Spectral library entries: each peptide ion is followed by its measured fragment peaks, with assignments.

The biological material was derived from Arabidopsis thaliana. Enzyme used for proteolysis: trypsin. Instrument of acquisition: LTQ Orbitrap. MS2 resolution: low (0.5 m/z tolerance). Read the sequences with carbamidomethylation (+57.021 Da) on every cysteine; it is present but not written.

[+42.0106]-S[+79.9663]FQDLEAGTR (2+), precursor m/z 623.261
323.23=2; 363.30=1; 404.44=5 "y4"; 518.50=3;
533.57=3 "y5"; 552.17=1; 565.30=16; 566.19=2;
574.29=100 "precursor-H3PO4 2+"; 575.45=1; 577.69=2; 583.42=1;
584.36=2; 587.67=3; 589.93=3; 590.91=5;
597.08=1; 603.30=2; 605.32=3; 613.89=4;
710.73=1; 713.06=1; 754.98=1; 760.76=1;
761.61=3 "y7"; 787.76=2; 793.56=1; 842.33=5 "b6";
871.68=1; 889.54=2; 1139.38=1
Match confidence: secure, 99%

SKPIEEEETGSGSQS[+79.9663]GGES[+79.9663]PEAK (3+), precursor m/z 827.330
416.27=10; 444.42=5; 469.46=2; 487.42=6;
558.38=4; 575.40=2; 598.49=4; 611.25=7 "y5";
620.43=2; 629.44=4; 638.28=8; 641.88=2;
647.44=2; 670.60=3; 684.52=2; 690.73=3 "y13 2+";
694.99=2; 700.55=2; 710.46=2; 712.62=2;
719.13=5; 720.03=4; 720.84=2; 721.69=4;
730.56=2; 756.21=10 "y8-H3PO4"; 762.38=12; 764.77=3 "b15-H3PO4 2+";
769.03=3; 769.91=10 "y15 2+"; 771.48=4; 774.49=3;
777.37=5; 778.31=7; 779.01=4; 782.90=15;
783.55=6; 789.04=41; 793.85=5; 794.93=100 "precursor-H3PO4 3+";
797.26=3 "y7"; 800.36=3; 802.37=2; 809.39=15;
810.06=10; 813.31=3 "b7"; 814.53=2; 815.63=13;
818.67=5; 854.34=6 "y8"; 855.48=2 "y8 isotope"; 886.50=4 "b18-H3PO4 2+";
899.01=2; 905.33=2; 917.74=2; 921.58=2;
923.35=2 "y9-H3PO4"; 926.46=2; 927.22=3; 935.37=4 "b18 2+";
936.22=4; 942.58=5; 943.56=2; 960.91=3;
961.54=2; 969.84=8 "b19-H3PO4 2+"; 970.59=3; 1016.45=5;
1021.21=5; 1025.38=2; 1028.14=2; 1043.47=6 "b9";
1044.52=2 "b9 isotope"; 1074.32=2; 1074.93=2; 1075.54=2;
1082.99=2; 1083.87=5; 1084.69=5; 1096.59=2;
1100.38=3; 1113.97=2; 1118.58=2; 1123.29=3;
1124.11=4; 1131.60=4; 1132.33=5; 1133.25=10 "y21 2+";
1149.46=4 "y10"; 1158.45=3; 1167.64=9 "b22 2+"; 1168.63=2;
1187.63=2 "b11"; 1202.37=2; 1220.42=4; 1221.45=2;
1238.47=4; 1239.63=2; 1244.55=3 "b12"; 1293.45=2 "y12"
Match confidence: probable, 85%
Alternatives: SKPIEEEETGSGS[+79.9663]QSGGES[+79.9663]PEAK - outside chance, 10%

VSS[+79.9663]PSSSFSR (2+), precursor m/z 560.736
262.21=2; 330.17=3; 335.99=1; 354.00=4 "b3";
384.28=1; 406.15=3; 409.81=7; 410.66=1;
418.90=100 "y8-H3PO4 2+"; 458.85=3; 462.30=6 "y9-H3PO4 2+"; 462.96=1;
467.52=3; 481.17=1; 484.72=2; 493.94=1;
494.85=2; 495.78=2; 496.42=4 "y4"; 502.83=5;
506.35=1; 507.12=1; 511.06=8 "y9 2+"; 511.98=6;
520.18=2 "b5-H2O"; 521.25=1; 522.12=1; 524.12=3;
525.03=2; 525.71=4; 527.34=5 "b6-H3PO4"; 528.34=3;
529.63=1; 531.11=7; 531.91=1; 533.92=1;
535.56=7; 536.42=5; 542.20=3; 542.97=11;
544.43=2; 548.95=2; 551.92=13 "precursor-H2O 2+"; 583.36=4 "y5";
665.98=1; 666.81=1; 670.48=3 "y6"; 674.42=1;
693.03=1; 696.49=1; 699.80=2; 726.52=2;
732.74=1; 734.48=1; 735.46=1; 767.33=16 "y7";
768.40=4 "y7 isotope"; 774.78=1; 797.04=1; 836.55=2;
844.59=1; 858.78=1; 917.64=1; 934.29=6 "y8";
935.63=1; 1022.32=1
Match confidence: secure, 99%

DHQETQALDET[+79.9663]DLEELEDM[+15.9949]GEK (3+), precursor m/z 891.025
333.20=13 "y3"; 351.24=9; 443.38=11; 480.35=17 "y4";
510.27=15 "b4"; 531.22=10; 595.50=48 "y5"; 596.26=24;
694.81=16; 720.18=10; 721.03=13; 724.42=87 "y6";
725.49=8 "y6 isotope"; 732.60=25 "b12 2+"; 739.22=19; 739.84=11;
751.32=9; 752.99=9 "y12 2+"; 762.73=11; 775.32=19;
776.12=9; 779.55=24; 780.52=26; 788.87=31 "b13 2+";
789.47=30; 810.74=13; 813.43=9; 817.42=10 "y13 2+";
825.59=11; 829.17=9; 837.47=77 "y7"; 838.42=39 "y7 isotope";
841.32=15; 841.99=56; 844.55=17; 845.47=14;
846.88=16; 852.39=20; 853.49=56 "b14 2+"; 858.67=49 "precursor-H3PO4 3+";
860.67=11; 863.46=17; 864.14=14; 865.56=17;
866.43=86; 867.30=12; 869.85=56; 873.47=24;
874.59=42; 875.48=25; 879.47=12; 901.05=9;
909.05=19; 917.82=32 "b15 2+"; 923.49=25 "b8"; 924.61=10 "b8 isotope";
925.81=19 "b16-H3PO4 2+"; 930.85=9; 948.66=17; 949.59=19;
957.01=12; 965.40=20; 966.29=84; 967.22=17;
974.68=100 "b16 2+"; 981.12=26; 982.55=12; 986.05=13;
989.87=17; 991.22=13; 995.79=10; 1002.79=10;
1005.31=9; 1020.60=8 "b9-H2O"; 1025.55=11; 1029.83=15;
1030.55=26; 1031.15=21 "y17 2+"; 1038.75=44 "b9 or b17 2+"; 1039.51=47;
1067.03=9; 1072.28=17; 1077.57=11 "y9-H2O"; 1078.64=10 "y9-H2O isotope";
1095.54=63 "y9"; 1096.38=37 "y9 isotope"; 1097.46=10; 1116.55=8;
1121.55=9; 1139.51=10; 1149.83=13; 1170.40=43 "b19 2+";
1214.10=10 "b21-H3PO4 2+"; 1240.85=10; 1253.74=15; 1254.72=11;
1262.69=37; 1263.52=34; 1463.43=8; 1576.43=19
Match confidence: secure, 98%

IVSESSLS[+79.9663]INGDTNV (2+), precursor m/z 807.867
333.23=6 "y3"; 388.07=6; 429.40=4; 487.20=5 "y5-H2O";
488.44=4; 502.28=6; 505.24=13 "y5"; 567.11=4;
601.28=14 "y6-H2O"; 602.21=9; 603.13=4; 619.23=61 "y6";
620.38=9 "y6 isotope"; 664.26=4; 669.64=4; 672.89=5;
680.34=17; 681.26=6; 683.42=5; 684.66=6;
691.36=11; 692.16=5; 693.22=7; 698.21=55 "b7-H2O";
699.16=9 "b7-H2O isotope"; 700.54=8; 715.82=10; 716.53=18 "b7";
723.12=4; 730.72=9; 731.56=7; 732.54=20 "y7";
740.59=39; 741.56=24; 742.67=4; 744.58=6;
749.99=100; 750.83=15; 756.19=5; 757.23=4;
759.09=96 "precursor-H3PO4 2+"; 760.38=6; 764.22=5; 767.02=16;
769.44=9; 772.51=4; 773.53=4; 774.73=13;
775.46=13; 776.29=12; 778.25=4; 779.24=5;
781.21=14; 782.10=7; 783.34=11; 784.61=5;
785.91=10; 786.77=5; 787.47=9; 790.15=62;
790.98=22; 791.87=10; 793.64=4; 796.00=9;
826.34=8; 828.90=5; 841.85=5; 842.96=6;
866.22=4; 879.59=6; 880.30=17; 881.46=8;
882.42=9; 883.37=9 "b8"; 897.62=5; 898.27=24 "b9-H3PO4";
899.32=40 "y8"; 910.27=6; 914.77=8; 942.85=6;
975.50=4; 976.21=5; 978.18=13; 979.41=4;
996.21=33 "b9"; 997.20=9 "b9 isotope"; 1005.75=5; 1012.29=4;
1013.54=5; 1099.22=5; 1104.62=8; 1110.33=18 "b10";
1111.08=7; 1186.58=8 "y11"; 1282.53=12 "b12"; 1315.59=5 "y12";
1383.42=14 "b13"; 1384.40=7; 1498.69=4; 1499.75=4
Match confidence: probable, 95%